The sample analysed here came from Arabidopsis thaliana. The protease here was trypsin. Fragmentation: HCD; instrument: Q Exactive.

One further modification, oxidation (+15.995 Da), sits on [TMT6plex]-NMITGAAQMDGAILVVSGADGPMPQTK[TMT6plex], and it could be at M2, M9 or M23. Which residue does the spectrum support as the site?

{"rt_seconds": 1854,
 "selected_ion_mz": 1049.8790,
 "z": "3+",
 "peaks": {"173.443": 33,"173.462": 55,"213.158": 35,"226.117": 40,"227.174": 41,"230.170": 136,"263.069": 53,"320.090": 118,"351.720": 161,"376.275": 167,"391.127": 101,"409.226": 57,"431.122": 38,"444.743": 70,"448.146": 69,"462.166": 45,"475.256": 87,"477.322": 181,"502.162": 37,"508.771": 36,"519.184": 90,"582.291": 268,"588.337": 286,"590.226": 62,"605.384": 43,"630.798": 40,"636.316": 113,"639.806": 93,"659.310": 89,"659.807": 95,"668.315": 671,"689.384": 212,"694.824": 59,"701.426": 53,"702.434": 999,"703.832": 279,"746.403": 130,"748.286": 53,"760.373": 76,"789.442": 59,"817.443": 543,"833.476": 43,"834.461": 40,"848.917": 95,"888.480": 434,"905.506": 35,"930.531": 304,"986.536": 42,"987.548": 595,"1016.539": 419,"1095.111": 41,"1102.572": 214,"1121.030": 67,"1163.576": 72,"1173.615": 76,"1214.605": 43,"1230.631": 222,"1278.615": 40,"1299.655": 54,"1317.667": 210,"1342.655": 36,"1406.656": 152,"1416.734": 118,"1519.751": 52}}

It is M9, and not M2, that fits b6 at 817.443, b7 at 888.480 and b8 at 1016.539. When tested against y6 at 930.531, y7 at 987.548 and y10 at 1230.631, the placement at M9 holds and the placement at M23 does not. The site is M9, that is, [TMT6plex]-NMITGAAQM[Oxidation]DGAILVVSGADGPMPQTK[TMT6plex].

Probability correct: 0.99
Fragment annotation: internal LV at 213.158; internal PQ at 226.117; internal IL at 227.174; intact tag at 230.170; internal M[Oxidation]D at 263.069; internal M[Oxidation]DG at 320.090; y4^2 at 351.720; y1 at 376.275; internal QM[Oxidation]D at 391.127; internal QM[Oxidation]DG at 448.146; internal AQM[Oxidation]D at 462.166; b2 at 475.256; y2 at 477.322; b3 at 588.337; y3 at 605.384; b4 at 689.384; y4 at 702.434; b5 at 746.403; b6 at 817.443; y5 at 833.476; b7 at 888.480; y6 at 930.531; y7 at 987.548; b8 at 1016.539; y8 at 1102.572; b9 at 1163.576; y9 at 1173.615; b10-CH4SO at 1214.605; y10 at 1230.631; b10 at 1278.615; y11-H2O at 1299.655; y11 at 1317.667; b12-CH4SO at 1342.655; b12 at 1406.656; y12 at 1416.734; b13 at 1519.751